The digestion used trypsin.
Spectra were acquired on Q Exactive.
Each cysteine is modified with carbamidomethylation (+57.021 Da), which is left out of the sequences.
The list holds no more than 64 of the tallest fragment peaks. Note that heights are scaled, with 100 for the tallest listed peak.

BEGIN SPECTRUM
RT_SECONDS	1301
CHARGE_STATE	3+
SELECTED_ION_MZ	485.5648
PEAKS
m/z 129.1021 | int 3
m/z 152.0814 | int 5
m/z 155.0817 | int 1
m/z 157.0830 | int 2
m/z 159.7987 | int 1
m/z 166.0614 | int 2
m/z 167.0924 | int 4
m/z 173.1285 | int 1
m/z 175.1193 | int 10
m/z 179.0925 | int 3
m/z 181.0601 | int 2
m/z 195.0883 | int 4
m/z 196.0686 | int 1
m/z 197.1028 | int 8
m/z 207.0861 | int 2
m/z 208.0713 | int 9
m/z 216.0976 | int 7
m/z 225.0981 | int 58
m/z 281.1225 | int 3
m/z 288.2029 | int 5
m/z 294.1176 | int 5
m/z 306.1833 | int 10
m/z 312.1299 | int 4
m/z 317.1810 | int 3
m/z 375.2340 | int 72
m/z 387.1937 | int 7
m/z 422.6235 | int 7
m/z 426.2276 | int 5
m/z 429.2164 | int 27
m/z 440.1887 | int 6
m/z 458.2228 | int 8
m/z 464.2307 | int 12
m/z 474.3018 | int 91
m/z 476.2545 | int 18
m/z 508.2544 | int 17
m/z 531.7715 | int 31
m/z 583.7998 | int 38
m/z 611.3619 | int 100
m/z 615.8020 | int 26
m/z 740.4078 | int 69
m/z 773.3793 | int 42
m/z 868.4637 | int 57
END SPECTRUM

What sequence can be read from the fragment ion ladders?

Precursor record: m/z 485.5648 | charge 3+ | neutral mass 1453.673 Da.

y ions read from the C-terminal end; the starting point is water plus a proton (19.018):
y1 175.1193: +156.1015 = R
y2 288.2029: +113.0836 = L/I
y3 375.2340: +87.0311 = S
y4 474.3018: +99.0678 = V
y5 611.3619: +137.0601 = H
y6 740.4078: +129.0459 = E
y7 868.4637: +128.0559 = Q
Difference between MH+ and the last y ion: 586.22 = unidentified residues

b series, N-terminal residue first, counted from a proton (1.007):
b2 225.0981: +224.0908 = a gap that may be H + S (this step gives no order)
b3 312.1299: +87.0318 = S
b4 440.1887: +128.0588 = Q

Across the two ladders, b 440.1887 to the complement of y 868.4637: 147.03 = M(+15.99)

Combined: <gap 224.0908>SQM[+15.9949]QEHVSLR. These steps give only the mass of each gap. Mass does not tell L from I, so L stands for either.

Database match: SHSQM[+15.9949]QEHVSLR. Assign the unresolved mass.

The gap of 224.0908 is SH, calculated 224.091.
Whole peptide: calculated 1453.673 Da, measured 1453.673.

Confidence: high
What each peak is:
175.1193: y1
288.2029: y2
375.2340: y3
474.3018: y4
611.3619: y5
306.1833: y5++
740.4078: y6
868.4637: y7
508.2544: y8++
615.8020: y10++
225.0981: b2
312.1299: b3
440.1887: b4
294.1176: b5++
426.2276: y7-NH3++
476.2545: y8-CH4SO++
583.7998: y10-CH4SO++
207.0861: b2-H2O
197.1028: a2
464.2307: p-CH4SO+++
216.0976: internal SQ